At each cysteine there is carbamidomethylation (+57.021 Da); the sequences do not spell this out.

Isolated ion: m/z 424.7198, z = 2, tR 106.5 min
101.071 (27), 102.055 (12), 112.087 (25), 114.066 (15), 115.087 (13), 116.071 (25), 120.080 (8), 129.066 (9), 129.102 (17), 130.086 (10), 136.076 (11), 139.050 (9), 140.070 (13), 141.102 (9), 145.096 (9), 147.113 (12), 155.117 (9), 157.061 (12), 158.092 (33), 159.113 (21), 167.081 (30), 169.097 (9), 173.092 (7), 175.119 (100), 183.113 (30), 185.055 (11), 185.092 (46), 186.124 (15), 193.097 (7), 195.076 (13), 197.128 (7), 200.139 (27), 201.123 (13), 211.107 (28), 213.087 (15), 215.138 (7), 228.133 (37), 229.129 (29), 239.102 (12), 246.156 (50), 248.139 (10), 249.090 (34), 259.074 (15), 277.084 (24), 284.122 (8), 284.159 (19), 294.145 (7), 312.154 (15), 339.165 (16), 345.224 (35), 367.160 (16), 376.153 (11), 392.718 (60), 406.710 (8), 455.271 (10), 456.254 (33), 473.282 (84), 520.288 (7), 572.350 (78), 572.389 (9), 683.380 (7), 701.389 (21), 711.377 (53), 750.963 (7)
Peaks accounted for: 101.071: imm(Q) | 102.055: imm(E) | 112.087: imm(R-NH3) | 158.092: y1-NH3+ | 175.119: y1+ | 200.139: int VQ-CO | 213.087: b2-CH4SO+ | 228.133: int VQ | 229.129: y2-NH3+ | 246.156: y2+ | 249.090: a2+ | 259.074: b2-H2O+ | 277.084: b2+ | 312.154: b3-CH4SO+ | 345.224: y3+ | 376.153: b3+ | 392.718: parent-CH4SO++ | 455.271: y4-H2O+ | 456.254: y4-NH3+ | 473.282: y4+ | 572.350: y5+ | 683.380: y6-H2O+ | 701.389: y6+
Matches:
* M(+15.99)EVQVAR (99%)
Modified residues: oxidation on M1 | Precursor mass error: +3.4 ppm | Intensity explained: 57% | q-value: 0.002 | Order not shown by the fragments: none

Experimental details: Species: Brugia malayi. The sample: material: whole worms; time: adult male; treatment: PNGase F deglycosylation in 18O water; extract: total tryptic peptides (no enrichment). The peptides come from proteins digested with trypsin. The mass spectrometer was Q Exactive.